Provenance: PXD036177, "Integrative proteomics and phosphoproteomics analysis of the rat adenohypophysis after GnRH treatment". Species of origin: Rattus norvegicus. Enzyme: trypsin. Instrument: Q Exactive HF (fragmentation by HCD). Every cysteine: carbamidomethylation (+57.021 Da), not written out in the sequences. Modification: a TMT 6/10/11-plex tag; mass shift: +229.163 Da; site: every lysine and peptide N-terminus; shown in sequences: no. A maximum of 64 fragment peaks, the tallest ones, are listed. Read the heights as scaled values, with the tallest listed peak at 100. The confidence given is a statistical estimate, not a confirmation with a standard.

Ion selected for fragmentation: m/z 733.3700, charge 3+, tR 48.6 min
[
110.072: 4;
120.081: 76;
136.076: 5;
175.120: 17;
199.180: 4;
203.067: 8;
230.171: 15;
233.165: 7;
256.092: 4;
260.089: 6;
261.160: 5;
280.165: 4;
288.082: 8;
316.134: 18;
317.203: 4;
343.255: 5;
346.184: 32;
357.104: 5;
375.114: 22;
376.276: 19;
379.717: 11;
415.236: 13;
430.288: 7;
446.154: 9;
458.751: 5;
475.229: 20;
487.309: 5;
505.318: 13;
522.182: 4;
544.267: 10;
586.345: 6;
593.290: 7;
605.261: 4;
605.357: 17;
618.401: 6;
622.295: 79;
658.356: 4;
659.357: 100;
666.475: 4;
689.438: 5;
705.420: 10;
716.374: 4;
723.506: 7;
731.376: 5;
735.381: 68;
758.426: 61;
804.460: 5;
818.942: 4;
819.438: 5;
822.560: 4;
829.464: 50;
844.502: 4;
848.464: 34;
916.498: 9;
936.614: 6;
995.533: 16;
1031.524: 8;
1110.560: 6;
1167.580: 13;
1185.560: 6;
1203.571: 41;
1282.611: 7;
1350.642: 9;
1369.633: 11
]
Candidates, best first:
1. SLGGDVASDGDFLIFEGNR (prob. 0.99)
Modified residues: only the fixed ones; Monoisotopic mass: 2197.0854 Da; Precursor mass error: +1.3 ppm; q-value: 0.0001; From protein: Transcription elongation factor SPT5 (Supt5h, A0A8I5ZR84); Location: 346-364; Precursor neutral mass: 2197.088 Da
Matched peaks: 120.081: immonium F, 175.120: y1, 203.067: internal SD, 230.171: tag ion, 233.165: internal FL-CO, 260.089: internal SDG, 261.160: internal FL, 288.082: internal DGD, 317.203: b1, 346.184: y3, 375.114: internal SDGD, 430.288: b2, 475.229: y4, 487.309: b3, 622.295: y5, 659.357: b5, 735.381: y6, 758.426: b6, 829.464: b7, 848.464: y7, 916.498: b8, 995.533: y8, 1031.524: b9, 1110.560: y9, 1167.580: y10, 1185.560: b11-H2O, 1203.571: b11, 1282.611: y11, 1350.642: b12, 1369.633: y12